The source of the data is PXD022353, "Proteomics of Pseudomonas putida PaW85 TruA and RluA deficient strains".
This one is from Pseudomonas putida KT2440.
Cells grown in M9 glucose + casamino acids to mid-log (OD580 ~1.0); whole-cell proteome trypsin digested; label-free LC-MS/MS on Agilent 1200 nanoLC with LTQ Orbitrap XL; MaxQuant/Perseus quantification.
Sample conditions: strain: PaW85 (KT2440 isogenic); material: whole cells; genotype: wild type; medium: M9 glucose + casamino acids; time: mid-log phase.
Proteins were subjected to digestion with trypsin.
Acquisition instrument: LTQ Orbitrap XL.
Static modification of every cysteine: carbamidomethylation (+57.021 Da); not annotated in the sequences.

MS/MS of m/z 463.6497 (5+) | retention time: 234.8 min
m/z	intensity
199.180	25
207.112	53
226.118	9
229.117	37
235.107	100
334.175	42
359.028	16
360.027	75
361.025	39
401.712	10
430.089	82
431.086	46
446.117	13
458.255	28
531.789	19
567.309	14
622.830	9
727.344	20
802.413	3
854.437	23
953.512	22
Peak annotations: a2 (199.18) | y6^2 (401.71) | y7^2 (458.26) | y8^2 (531.79) | y9^2 (567.31) | y10-18^2 (622.83) | y6 (802.41) | b7 (854.44) | b8 (953.51)
Suggested sequence: ILFVHEDVVEAFLDKFQHK
Probability: 0.90
Could also be: -
PTMs: none
Precursor mass error: -1.6 ppm
Share of listed intensity explained: 22%
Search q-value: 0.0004
Order not shown by the fragments: I1-D7, V9-E10, D14-K19